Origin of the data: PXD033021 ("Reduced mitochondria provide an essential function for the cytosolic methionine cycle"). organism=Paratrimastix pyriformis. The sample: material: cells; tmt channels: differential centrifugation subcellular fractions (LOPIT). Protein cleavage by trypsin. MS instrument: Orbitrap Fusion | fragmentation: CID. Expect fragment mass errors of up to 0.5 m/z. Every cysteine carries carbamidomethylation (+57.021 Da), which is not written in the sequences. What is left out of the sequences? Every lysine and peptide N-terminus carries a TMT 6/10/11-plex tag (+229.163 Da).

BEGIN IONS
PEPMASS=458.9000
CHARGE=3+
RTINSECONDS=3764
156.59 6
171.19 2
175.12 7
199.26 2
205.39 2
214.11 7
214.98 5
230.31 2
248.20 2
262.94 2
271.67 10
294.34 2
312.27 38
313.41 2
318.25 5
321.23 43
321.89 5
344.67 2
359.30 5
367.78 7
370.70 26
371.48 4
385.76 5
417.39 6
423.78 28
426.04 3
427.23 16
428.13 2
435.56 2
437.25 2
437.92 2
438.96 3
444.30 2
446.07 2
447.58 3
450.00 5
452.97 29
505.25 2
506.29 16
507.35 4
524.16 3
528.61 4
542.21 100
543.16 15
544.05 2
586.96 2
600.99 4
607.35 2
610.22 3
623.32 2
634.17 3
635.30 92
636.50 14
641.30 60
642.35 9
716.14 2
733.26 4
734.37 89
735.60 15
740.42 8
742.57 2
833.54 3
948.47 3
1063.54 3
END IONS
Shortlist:
- EFEVVDDHR (99%)
Precursor error: +0.2 ppm; Intensity explained: 80%; Backbone bonds with an ion: 8 of 8; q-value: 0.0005; From protein: 40S ribosomal protein S15a (PAPYR_7489, A0ABQ8UJZ8); Protein positions: 49-57; Protein's organism: Paratrimastix pyriformis; Observed mass: 1373.678 Da; Peptide ends: one end was not made by the enzyme
Assigned peaks: 175.12 (y1); 312.27 (y2); 156.59 (y2^2); 427.23 (y3); 542.21 (y4); 271.67 (y4^2); 641.30 (y5); 321.23 (y5^2); 740.42 (y6); 370.70 (y6^2); 359.30 (b1); 506.29 (b2); 635.30 (b3); 734.37 (b4); 367.78 (b4^2); 833.54 (b5); 417.39 (b5^2); 948.47 (b6); 1063.54 (b7); 600.99 (b8^2); 623.32 (y5-H2O); 607.35 (a3); 452.97 (prec-H2O^3); 428.13 (y3 isotope); 507.35 (b2 isotope); 543.16 (y4 isotope); 642.35 (y5 isotope)